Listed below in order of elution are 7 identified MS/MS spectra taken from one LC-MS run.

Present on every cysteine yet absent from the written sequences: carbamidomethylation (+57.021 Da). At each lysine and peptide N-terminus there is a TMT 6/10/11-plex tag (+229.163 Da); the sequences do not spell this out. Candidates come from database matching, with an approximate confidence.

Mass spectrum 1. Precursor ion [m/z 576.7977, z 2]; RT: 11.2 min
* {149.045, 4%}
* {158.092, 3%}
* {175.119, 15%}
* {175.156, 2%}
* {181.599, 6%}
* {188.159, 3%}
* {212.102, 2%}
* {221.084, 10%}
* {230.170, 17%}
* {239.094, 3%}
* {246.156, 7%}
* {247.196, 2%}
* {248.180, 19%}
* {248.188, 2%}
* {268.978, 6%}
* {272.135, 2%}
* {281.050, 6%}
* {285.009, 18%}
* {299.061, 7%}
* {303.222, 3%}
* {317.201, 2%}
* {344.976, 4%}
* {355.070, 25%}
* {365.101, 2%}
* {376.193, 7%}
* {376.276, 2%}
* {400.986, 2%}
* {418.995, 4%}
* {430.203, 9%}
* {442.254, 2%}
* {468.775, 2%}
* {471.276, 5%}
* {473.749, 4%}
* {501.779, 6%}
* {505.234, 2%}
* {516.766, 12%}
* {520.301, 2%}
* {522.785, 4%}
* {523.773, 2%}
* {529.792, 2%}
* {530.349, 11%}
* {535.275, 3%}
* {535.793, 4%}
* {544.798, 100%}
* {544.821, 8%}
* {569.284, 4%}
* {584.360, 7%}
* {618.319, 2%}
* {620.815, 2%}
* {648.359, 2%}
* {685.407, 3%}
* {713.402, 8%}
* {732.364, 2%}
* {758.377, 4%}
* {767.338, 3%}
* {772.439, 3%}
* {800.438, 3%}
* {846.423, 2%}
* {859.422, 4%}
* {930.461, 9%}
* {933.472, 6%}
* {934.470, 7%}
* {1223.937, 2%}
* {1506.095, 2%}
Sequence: TGM[Oxidation]IESNR - 90%
Assignments: {"y1-NH3": 158.092, "y1": 175.119, "tag ion": 230.170, "y2-NH3": 272.135, "a1": 303.222, "y3": 376.193, "b3-CH4SO": 471.276, "y4": 505.234, "b3": 535.275, "parent-CH4SO++": 544.798, "b4-CH4SO": 584.360, "y5": 618.319, "b4": 648.359, "b5-CH4SO": 713.402, "y7-CH4SO": 758.377, "b6-CH4SO": 800.438, "b6-H2O": 846.423}

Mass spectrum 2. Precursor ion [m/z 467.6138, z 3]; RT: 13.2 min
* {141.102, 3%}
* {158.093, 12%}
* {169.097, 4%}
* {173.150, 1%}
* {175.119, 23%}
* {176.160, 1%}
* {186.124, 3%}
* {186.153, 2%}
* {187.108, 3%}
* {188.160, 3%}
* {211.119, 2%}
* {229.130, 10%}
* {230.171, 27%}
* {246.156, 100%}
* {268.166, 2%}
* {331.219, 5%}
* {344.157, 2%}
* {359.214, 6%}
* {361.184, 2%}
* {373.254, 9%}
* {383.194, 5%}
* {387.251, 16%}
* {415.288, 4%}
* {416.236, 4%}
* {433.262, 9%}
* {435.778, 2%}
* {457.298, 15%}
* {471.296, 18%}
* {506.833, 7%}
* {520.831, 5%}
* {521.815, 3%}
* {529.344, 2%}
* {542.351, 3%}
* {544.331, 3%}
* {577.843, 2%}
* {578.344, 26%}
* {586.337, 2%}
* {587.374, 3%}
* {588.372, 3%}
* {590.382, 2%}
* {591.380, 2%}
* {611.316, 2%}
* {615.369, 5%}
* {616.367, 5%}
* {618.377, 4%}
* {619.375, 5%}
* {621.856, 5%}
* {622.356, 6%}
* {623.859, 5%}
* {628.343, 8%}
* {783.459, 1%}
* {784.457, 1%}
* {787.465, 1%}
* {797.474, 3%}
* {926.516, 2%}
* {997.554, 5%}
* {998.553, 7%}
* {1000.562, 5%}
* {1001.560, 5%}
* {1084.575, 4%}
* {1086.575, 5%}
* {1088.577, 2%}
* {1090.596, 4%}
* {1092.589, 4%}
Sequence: EGKPAVDAR - 99%
Assignments: {"int. PA-CO": 141.102, "y1-NH3": 158.093, "int. PA": 169.097, "y1": 175.119, "y2-NH3": 229.130, "tag ion": 230.171, "y2": 246.156, "int. PAV": 268.166, "a1": 331.219, "y3-NH3": 344.157, "b1": 359.214, "y3": 361.184, "int. PAVD": 383.194, "b3++": 387.251, "int. GK": 415.288, "b2": 416.236, "b4++": 435.778, "b5++": 471.296, "b6++": 520.831, "y8++": 521.815, "b7++": 578.344, "y6-NH3": 611.316, "y6": 628.343}

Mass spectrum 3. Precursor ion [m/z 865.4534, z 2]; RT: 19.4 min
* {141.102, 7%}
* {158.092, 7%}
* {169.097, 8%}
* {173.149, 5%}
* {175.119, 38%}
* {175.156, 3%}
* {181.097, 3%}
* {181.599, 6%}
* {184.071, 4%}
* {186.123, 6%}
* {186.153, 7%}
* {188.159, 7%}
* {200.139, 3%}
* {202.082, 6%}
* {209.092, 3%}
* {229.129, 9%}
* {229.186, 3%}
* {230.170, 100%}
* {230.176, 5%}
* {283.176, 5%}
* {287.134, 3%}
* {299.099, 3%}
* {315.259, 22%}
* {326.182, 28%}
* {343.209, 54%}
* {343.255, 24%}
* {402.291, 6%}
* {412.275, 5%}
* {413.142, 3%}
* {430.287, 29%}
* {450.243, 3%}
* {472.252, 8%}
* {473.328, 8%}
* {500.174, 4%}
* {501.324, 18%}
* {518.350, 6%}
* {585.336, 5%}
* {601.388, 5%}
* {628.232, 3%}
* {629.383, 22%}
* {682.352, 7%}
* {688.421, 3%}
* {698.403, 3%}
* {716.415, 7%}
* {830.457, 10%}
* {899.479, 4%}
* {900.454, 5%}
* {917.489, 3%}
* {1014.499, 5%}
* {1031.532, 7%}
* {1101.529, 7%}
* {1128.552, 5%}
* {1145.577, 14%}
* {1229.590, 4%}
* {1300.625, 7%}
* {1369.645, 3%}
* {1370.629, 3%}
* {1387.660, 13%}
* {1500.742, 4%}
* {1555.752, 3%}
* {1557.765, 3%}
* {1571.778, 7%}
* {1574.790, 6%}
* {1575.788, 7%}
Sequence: LSAQSNSNNIEPAR - 99%
Assignments: {"int. PA-CO": 141.102, "y1-NH3": 158.092, "int. PA": 169.097, "y1": 175.119, "int. SN-H2O": 184.071, "int. SN": 202.082, "y2-NH3": 229.129, "tag ion": 230.170, "int. SAQ": 287.134, "a1": 315.259, "y3-NH3": 326.182, "y3": 343.209, "b1": 343.255, "a2": 402.291, "b2-H2O": 412.275, "b2": 430.287, "y4": 472.252, "a3": 473.328, "b3": 501.324, "y5": 585.336, "a4": 601.388, "b4": 629.383, "y6-NH3": 682.352, "a5": 688.421, "b5-H2O": 698.403, "b5": 716.415, "b6": 830.457, "b7-H2O": 899.479, "y8": 900.454, "b7": 917.489, "y9": 1014.499, "b8": 1031.532, "y10": 1101.529, "b9-NH3": 1128.552, "b9": 1145.577, "y11": 1229.590, "y12": 1300.625, "y13-H2O": 1369.645, "y13-NH3": 1370.629, "y13": 1387.660}

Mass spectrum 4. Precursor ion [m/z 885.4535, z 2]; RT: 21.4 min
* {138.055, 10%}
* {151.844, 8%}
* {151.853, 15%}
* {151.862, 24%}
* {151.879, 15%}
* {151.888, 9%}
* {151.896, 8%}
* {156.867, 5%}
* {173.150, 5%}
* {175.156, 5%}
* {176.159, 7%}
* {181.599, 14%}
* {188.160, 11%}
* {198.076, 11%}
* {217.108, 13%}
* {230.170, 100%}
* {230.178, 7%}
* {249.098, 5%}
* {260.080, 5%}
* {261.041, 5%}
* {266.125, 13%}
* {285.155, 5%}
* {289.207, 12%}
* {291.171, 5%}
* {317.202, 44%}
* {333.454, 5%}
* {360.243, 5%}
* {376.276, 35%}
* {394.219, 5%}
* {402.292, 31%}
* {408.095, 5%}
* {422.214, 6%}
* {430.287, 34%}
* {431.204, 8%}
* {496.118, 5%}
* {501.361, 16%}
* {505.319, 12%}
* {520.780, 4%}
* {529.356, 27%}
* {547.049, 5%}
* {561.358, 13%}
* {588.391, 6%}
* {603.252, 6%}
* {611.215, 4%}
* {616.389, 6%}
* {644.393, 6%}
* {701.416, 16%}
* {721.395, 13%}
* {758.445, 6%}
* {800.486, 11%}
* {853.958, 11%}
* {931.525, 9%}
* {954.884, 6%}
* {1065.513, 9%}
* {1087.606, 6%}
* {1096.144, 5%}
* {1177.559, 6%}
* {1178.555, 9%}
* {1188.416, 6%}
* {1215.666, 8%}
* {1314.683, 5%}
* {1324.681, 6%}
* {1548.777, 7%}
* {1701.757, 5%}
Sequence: SLVSM[Oxidation]GNDSEEK - 99%
Assignments: {"tag ion": 230.170, "a1": 289.207, "b1": 317.202, "y1": 376.276, "a2": 402.292, "b2": 430.287, "a3": 501.361, "y2": 505.319, "b3": 529.356, "a4": 588.391, "b4": 616.389, "y4": 721.395, "y9-CH4SO": 1177.559, "y9-CH4SO isotope": 1178.555}

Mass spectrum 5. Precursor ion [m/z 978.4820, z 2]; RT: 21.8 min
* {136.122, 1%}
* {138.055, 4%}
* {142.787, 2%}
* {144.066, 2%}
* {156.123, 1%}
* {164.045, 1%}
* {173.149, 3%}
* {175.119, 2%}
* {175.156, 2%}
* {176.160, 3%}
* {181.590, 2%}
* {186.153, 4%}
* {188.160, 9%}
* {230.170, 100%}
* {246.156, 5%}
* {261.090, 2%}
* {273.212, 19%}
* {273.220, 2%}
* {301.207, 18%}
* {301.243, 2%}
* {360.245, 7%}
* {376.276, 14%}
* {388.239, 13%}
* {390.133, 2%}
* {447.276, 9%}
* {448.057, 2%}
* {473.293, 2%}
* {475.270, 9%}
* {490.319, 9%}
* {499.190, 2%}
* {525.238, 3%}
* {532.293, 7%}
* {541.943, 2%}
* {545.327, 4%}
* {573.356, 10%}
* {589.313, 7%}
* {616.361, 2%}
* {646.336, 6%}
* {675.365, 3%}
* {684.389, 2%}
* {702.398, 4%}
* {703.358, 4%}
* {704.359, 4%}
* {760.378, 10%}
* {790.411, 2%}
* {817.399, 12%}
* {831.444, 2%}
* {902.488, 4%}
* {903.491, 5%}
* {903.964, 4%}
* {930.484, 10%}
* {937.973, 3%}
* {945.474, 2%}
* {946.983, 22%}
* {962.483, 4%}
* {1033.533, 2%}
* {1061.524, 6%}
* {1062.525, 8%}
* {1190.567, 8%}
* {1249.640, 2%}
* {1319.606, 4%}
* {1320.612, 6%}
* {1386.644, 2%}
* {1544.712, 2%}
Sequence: ASSGGGGGGLMEEM[Oxidation]NK - 99%
Assignments: {"tag ion": 230.170, "int. ME": 261.090, "a1": 273.212, "b1": 301.207, "a2": 360.245, "y1": 376.276, "b2": 388.239, "int. MEE": 390.133, "a3": 447.276, "y2-NH3": 473.293, "b3": 475.270, "y2": 490.319, "b4": 532.293, "y3-CH4SO": 573.356, "b5": 589.313, "b6": 646.336, "a7": 675.365, "y4-CH4SO": 702.398, "b7": 703.358, "b8": 760.378, "b9": 817.399, "y5-CH4SO": 831.444, "a10": 902.488, "a10 isotope": 903.491, "b10": 930.484, "y6-CH4SO": 962.483, "a11": 1033.533, "b11": 1061.524, "b12": 1190.567, "b13": 1319.606}

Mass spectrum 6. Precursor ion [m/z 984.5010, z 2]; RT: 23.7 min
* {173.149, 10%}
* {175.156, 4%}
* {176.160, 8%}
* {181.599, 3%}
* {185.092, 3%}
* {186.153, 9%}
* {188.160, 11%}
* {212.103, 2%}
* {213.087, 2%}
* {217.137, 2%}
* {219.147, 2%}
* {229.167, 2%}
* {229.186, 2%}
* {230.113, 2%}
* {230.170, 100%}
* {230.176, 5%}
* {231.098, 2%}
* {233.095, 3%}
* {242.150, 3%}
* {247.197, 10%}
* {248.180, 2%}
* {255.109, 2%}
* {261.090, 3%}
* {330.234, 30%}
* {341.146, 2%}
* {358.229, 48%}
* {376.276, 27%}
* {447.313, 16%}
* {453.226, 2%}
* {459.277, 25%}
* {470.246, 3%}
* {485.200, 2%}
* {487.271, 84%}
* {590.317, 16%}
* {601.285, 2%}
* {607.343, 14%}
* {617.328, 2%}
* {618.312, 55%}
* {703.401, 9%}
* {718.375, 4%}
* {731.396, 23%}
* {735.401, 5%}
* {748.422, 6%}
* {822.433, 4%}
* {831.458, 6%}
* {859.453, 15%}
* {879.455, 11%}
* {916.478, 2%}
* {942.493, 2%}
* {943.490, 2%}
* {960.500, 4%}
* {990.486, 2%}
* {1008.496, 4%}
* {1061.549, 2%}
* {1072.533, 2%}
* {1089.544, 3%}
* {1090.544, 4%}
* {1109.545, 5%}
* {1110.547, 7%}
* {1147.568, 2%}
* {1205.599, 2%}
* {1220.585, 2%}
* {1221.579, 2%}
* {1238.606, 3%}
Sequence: QEMLQTEGSQCAK - 99%
Assignments: {"int. QT-H2O": 212.103, "int. TE-H2O": 213.087, "int. QT": 230.113, "tag ion": 230.170, "int. TE": 231.098, "int. EM-CO": 233.095, "int. LQ": 242.150, "int. EM": 261.090, "a1": 330.234, "b1": 358.229, "y1": 376.276, "y2": 447.313, "a2": 459.277, "b2-NH3": 470.246, "b2": 487.271, "a3": 590.317, "b3-NH3": 601.285, "y3": 607.343, "b3": 618.312, "a4": 703.401, "y4-NH3": 718.375, "b4": 731.396, "y4": 735.401, "y5": 822.433, "a5": 831.458, "b5": 859.453, "y6": 879.455, "b6-H2O": 942.493, "b6": 960.500, "y7-H2O": 990.486, "y7": 1008.496, "a7": 1061.549, "b7": 1089.544, "y8": 1109.545, "y8 isotope": 1110.547, "y9-NH3": 1220.585, "y9-NH3 isotope": 1221.579}

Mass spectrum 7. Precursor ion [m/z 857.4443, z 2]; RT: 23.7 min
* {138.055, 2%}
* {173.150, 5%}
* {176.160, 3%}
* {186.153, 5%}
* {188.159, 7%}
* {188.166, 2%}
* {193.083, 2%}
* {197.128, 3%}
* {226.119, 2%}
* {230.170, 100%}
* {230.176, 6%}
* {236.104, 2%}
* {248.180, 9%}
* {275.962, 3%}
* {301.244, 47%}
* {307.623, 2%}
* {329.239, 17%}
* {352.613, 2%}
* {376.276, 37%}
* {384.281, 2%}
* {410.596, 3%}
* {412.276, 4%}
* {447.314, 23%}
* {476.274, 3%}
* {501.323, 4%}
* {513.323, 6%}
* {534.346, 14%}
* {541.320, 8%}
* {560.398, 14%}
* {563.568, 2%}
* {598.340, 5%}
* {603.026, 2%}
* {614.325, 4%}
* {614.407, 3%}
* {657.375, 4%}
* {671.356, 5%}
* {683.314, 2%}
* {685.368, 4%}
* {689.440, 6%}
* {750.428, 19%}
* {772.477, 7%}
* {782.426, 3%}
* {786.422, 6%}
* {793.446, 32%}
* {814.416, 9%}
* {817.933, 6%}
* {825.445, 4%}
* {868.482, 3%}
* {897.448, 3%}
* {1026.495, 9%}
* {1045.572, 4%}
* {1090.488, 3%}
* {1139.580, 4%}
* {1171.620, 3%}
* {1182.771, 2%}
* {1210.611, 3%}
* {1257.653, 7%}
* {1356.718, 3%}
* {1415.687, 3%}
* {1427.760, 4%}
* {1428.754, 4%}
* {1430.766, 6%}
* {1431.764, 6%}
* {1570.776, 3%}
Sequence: VM[Oxidation]EGSEM[Oxidation]ELAK - 99%
Assignments: {"tag ion": 230.170, "a1": 301.244, "b1": 329.239, "y1": 376.276, "b2-CH4SO": 412.276, "y2": 447.314, "b2": 476.274, "b3-CH4SO": 541.320, "y3": 560.398, "b4-CH4SO": 598.340, "b5-CH4SO": 685.368, "y4": 689.440, "y5-CH4SO": 772.477, "b6-CH4SO": 814.416, "parent-CH4SO++": 825.445, "y8-CH4SO": 1045.572, "b8-CH4SO": 1090.488}

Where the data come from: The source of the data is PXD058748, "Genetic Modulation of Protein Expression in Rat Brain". Species of origin: Rattus norvegicus. Whole brain lysed in urea, Lys-C and trypsin digestion, 11-plex or 16-plex TMT labelling, offline basic reversed-phase fractionation, acidic LC-MS/MS on Orbitrap Fusion. The sample: material: whole brain. Protease used: trypsin. Spectra were recorded on Orbitrap Fusion using HCD fragmentation.